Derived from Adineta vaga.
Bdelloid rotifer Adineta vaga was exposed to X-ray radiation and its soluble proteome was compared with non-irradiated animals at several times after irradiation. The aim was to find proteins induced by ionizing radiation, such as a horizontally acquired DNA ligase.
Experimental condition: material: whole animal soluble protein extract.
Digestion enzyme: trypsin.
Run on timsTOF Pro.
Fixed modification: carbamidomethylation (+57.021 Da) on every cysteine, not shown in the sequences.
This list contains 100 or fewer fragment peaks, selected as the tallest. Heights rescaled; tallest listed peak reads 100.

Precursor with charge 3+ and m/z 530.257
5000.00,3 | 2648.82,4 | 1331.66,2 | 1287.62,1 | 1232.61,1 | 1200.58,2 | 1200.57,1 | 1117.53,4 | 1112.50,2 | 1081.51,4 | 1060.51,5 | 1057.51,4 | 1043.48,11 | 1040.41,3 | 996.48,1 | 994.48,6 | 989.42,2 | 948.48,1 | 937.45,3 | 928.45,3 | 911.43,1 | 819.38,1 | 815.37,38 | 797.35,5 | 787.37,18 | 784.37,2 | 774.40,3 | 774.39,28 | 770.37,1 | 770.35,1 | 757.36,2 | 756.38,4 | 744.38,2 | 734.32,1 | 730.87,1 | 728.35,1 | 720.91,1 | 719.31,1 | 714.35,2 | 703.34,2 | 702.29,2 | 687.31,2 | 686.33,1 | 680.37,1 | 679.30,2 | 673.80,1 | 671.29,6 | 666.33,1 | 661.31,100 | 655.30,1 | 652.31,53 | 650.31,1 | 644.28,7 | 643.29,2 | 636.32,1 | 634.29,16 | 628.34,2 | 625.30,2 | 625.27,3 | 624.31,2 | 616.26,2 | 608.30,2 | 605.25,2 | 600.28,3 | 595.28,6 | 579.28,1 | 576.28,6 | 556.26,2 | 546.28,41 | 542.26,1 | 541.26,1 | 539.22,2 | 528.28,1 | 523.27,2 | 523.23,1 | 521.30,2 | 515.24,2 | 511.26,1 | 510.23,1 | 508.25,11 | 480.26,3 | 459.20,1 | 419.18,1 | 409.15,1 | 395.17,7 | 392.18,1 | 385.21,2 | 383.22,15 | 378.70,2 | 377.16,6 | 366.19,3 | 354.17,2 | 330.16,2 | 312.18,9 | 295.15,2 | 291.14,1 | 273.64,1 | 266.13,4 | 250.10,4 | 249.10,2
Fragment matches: 312.18: y2 +HR | 383.22: y3 +A | 546.28: y4 +Y | 273.64: y4 2+ | 661.31: y5 +D | 774.39: y6 +I | 937.45: y7 +Y | 994.48: y8 +G | 1081.51: y9 +S | 541.26: y9 2+ | 266.13: b2 +HQ | 395.17: b3 +E | 508.25: b4 +I | 595.28: b5 +S | 652.31: b6 +G | 815.37: b7 +Y | 928.45: b8 +I | 1043.48: b9 +D | 295.15: y2-NH3 | 366.19: y3-NH3 | 643.29: y5-H2O | 644.28: y5-NH3 | 756.38: y6-H2O | 757.36: y6-NH3 | 378.70: y6-H2O 2+ | 249.10: b2-NH3 | 377.16: b3-H2O | 634.29: b6-H2O | 797.35: b7-H2O | 911.43: b8-NH3 | 480.26: a4 | 624.31: a6 | 787.37: a7 | 392.18: YID internal
Possible identities:
1) HQEISGYIDYAHR (0.99)
Modified residues: none | Elemental formula: C70H101N21O22 | Monoisotopic mass: 1587.7430 Da